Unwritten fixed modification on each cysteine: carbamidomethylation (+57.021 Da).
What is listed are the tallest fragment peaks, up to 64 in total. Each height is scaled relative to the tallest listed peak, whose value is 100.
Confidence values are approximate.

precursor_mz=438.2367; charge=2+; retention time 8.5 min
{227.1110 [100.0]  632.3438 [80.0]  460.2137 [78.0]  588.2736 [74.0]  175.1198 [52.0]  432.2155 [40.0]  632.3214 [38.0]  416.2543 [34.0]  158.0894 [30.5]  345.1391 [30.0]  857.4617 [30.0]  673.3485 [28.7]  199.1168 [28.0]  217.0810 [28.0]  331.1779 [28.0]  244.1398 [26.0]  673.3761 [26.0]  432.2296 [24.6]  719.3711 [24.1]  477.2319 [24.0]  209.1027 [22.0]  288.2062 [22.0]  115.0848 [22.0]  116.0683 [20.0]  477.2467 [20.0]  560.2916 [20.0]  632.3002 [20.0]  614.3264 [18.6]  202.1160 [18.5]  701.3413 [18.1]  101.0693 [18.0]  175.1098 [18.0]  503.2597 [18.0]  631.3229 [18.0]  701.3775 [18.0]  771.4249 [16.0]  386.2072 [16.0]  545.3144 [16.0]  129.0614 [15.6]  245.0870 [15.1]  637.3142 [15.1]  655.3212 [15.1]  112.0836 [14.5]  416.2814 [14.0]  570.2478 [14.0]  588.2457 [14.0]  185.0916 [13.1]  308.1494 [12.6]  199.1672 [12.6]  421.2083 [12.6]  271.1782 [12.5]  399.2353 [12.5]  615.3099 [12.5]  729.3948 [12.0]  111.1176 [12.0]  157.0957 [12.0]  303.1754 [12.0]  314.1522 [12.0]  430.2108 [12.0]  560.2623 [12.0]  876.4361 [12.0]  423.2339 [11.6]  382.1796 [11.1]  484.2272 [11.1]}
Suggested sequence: SRSEQLR
Conf.: 0.95
Theoretical neutral mass: 874.4621 Da
Mass error: -3.7 ppm
Order not shown by the fragments: S1-R2
Annotation: 158.0894: y1-NH3, 175.1198: y1, 217.0810: SE internal, 227.1110: b2-NH3, 244.1398: b2, 271.1782: y2-NH3, 288.2062: y2, 303.1754: a3, 331.1779: b3, 345.1391: SEQ internal, 386.2072: y6-NH3++, 399.2353: y3-NH3, 416.2543: y3, 460.2137: b4, 545.3144: y4, 588.2736: b5, 614.3264: y5-H2O, 615.3099: y5-NH3, 632.3438: y5, 771.4249: y6-NH3

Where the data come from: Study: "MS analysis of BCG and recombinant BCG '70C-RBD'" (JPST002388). The sample: organism: Mycobacterium bovis BCG; medium: Sauton medium; extract: SDS-PAGE gel band, in-gel trypsin digest. Cleavage enzyme: trypsin. Tandem mass spectra were obtained on TripleTOF 5600.